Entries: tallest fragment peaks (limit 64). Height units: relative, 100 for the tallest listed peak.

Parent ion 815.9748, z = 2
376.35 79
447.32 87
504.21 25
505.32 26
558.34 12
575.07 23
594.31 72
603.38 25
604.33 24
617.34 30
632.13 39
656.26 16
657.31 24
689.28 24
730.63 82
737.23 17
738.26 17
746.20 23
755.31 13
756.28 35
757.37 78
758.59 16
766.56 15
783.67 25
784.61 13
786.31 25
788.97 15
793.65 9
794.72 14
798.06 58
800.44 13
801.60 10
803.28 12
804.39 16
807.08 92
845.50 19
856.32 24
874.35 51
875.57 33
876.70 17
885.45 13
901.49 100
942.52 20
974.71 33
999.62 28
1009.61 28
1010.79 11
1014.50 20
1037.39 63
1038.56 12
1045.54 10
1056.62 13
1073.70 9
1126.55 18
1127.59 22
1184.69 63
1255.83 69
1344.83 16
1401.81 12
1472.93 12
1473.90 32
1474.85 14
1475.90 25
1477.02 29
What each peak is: 376.35 y1 | 447.32 y2 | 617.34 y3 | 730.63 y4 | 845.50 y5 | 974.71 y6 | 1073.70 y7 | 1344.83 y10 | 558.34 b4 | 657.31 b5 | 786.31 b6 | 901.49 b7 | 1014.50 b8 | 1184.69 b9 | 1255.83 b10 | 1056.62 y7-NH3 | 807.08 parent-H2O 2+
Best match: (+229.16)-GPSSVEDIK(+42.01)AK(+229.16) (0.99)
Precursor mass error: +0.4 ppm
Share of listed intensity explained: 40%
Cleavages seen: 8 of 10
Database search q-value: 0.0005
From protein: Nucleophosmin (NPM1, P06748)
Location: 240-250
Observed mass: 1629.935 Da
Residues whose order the peaks leave open: P2-S4

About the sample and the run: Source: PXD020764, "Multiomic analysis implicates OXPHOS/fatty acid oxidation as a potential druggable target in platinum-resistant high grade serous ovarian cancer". The sample under study is from Homo sapiens. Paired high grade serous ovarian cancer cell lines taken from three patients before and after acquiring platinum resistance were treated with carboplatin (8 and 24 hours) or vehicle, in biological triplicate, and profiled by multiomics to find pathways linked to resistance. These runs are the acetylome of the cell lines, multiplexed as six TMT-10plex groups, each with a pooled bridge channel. Conditions of this sample: material: cells; health: high grade serous ovarian cancer; extract: acetyl-lysine peptide enrichment (acetylome); multiplexed conditions: cell line pairs (platinum-sensitive and resistant), carboplatin 8 h, 24 h or vehicle, plus bridge channel. The proteins underwent trypsin digestion. MS instrument: Orbitrap Fusion | fragmentation: CID. Fragments were measured at unit resolution, so match them within 0.5 m/z.